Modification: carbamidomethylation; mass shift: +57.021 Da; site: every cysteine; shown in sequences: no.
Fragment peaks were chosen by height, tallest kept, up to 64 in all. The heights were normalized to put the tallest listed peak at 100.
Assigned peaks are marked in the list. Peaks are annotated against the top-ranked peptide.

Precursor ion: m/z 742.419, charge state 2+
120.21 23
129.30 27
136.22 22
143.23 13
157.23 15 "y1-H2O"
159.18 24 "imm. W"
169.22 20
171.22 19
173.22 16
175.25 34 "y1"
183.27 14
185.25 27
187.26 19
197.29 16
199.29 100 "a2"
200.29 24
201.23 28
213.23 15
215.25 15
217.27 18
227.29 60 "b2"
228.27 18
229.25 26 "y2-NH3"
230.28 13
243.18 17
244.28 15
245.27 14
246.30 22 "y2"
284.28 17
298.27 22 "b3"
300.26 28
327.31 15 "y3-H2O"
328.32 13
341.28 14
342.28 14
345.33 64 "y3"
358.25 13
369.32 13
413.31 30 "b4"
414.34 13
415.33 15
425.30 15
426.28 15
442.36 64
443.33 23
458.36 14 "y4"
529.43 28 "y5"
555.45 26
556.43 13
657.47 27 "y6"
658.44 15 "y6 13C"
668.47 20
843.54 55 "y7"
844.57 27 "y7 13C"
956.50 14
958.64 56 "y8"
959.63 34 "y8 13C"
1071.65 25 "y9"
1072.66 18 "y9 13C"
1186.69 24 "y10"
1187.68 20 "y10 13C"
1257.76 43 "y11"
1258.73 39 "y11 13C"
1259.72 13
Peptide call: LLADIDWQALVAR, probability 0.99
Mods: none | Elemental formula: C68H110N18O19 | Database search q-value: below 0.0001 | Protein match: Murein tetrapeptide carboxypeptidase (ldcA, Q8XDJ8) | Protein's organism: Escherichia coli | Stretches of unproven order: none

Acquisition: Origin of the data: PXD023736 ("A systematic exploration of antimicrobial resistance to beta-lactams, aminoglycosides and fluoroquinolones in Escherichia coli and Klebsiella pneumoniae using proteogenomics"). The sample was taken from Escherichia coli. The proteins had been digested by trypsin. Mass spectrometer: Orbitrap Fusion Lumos. Fragmentation method: HCD. Fragment tolerance: 0.5 m/z.